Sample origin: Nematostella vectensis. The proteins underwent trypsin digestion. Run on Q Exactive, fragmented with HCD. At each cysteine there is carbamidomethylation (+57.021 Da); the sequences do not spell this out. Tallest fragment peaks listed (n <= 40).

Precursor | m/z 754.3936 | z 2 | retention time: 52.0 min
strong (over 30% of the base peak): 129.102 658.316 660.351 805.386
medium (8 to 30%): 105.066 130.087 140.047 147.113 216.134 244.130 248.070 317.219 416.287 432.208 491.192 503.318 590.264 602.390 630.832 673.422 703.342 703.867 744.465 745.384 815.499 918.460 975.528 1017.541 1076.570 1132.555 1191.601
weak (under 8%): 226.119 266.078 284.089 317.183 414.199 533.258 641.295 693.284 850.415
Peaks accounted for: y1 +K = 147.113, y3 +GL = 317.219, y4 +V = 416.287, y5 +S = 503.318, y6 +V = 602.390, y7 +A = 673.422, y8 +A = 744.465, y9 +A = 815.499, y10 +C = 975.528, y11 +T = 1076.570, y12 +D = 1191.601, y13^2+ +K = 660.351, y14^2+ +S = 703.867, b3 +TSK = 317.183, b4 +D = 432.208, b5 +T = 533.258, b6 +C = 693.284, y1-H2O = 129.102, y1-NH3 = 130.087, b4-H2O = 414.199, precursor-H2O^2+ = 745.384, int(SK) = 216.134, int(KD) = 244.130
Top hit: TSKDTCAAAVSVGLK - 99%
Mods: only the fixed ones
Calculated monoisotopic mass: 1506.7712 Da
Precursor error: +1.0 ppm
Share of listed intensity explained: 63%
Backbone bonds with an ion: 13 of 14
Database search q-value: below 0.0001
Organism: Nematostella vectensis
Measured neutral mass: 1506.773 Da
Stretches of unproven order: G13-L14